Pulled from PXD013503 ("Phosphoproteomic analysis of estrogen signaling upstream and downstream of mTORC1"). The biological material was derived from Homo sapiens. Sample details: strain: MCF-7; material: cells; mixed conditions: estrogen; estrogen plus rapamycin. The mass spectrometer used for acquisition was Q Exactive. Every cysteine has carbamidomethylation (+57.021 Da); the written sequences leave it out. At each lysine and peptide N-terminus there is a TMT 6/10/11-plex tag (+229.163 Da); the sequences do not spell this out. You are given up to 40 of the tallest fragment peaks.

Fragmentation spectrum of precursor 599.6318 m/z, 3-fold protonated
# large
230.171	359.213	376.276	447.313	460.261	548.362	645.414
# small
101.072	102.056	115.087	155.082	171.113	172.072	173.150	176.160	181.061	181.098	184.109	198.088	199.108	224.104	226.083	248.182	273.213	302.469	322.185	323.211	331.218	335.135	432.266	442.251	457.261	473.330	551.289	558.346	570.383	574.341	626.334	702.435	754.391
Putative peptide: ETPS(ph)QENGPTAK
How sure: 0.95
Modifications: phosphorylation on S4
Elemental formula: C67[13C]8H124N17[15N]2O29P
Precursor mass error: -1.3 ppm
Bond coverage: 7 of 11
Order taken from the database: P3-N7
Fragment assignments: 376.276 -> y1 | 447.313 -> y2 | 230.171 -> tag ion | 460.261 -> b2 | 548.362 -> y3 | 359.213 -> b1 | 645.414 -> y4 | 102.056 -> Imm-E | 432.266 -> a2 | 754.391 -> b5-H3PO4 | 171.113 -> internal TP-CO | 199.108 -> internal TP | 155.082 -> internal GP | 702.435 -> y5 | 626.334 -> b4-H3PO4 | 331.218 -> a1 | 101.072 -> Imm-Q | 181.098 -> internal TP-H2O | 442.251 -> b2-H2O | 172.072 -> internal NG | 323.211 -> y4++